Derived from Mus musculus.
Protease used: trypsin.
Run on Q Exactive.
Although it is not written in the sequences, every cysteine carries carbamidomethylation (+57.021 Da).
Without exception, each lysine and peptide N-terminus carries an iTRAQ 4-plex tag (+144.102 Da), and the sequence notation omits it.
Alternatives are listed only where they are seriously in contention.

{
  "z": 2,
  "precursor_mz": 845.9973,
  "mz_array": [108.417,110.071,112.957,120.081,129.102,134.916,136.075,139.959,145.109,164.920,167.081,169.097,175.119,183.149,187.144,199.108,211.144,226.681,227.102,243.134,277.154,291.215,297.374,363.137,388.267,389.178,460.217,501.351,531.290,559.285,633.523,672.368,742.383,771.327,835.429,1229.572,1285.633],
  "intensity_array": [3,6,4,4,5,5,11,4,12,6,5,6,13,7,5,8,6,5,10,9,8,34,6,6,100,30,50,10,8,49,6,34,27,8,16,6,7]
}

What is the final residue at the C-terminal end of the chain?
K = lysine.

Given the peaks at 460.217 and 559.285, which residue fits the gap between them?
Gap: 99.068 | Match: valine (V) | Residue mass: 99.068

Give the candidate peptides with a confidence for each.
1. EDAVLYLLEIPK, confident, 99%

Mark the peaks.
136.075: Y immonium
145.109: cleaved tag
183.149: IP-CO internal
211.144: IP internal
243.134: LE internal
277.154: LY internal
291.215: y1+
388.267: y2+
389.178: b2+
460.217: b3+
501.351: y3+
531.290: a4+
559.285: b4+
672.368: b5+
835.429: b6+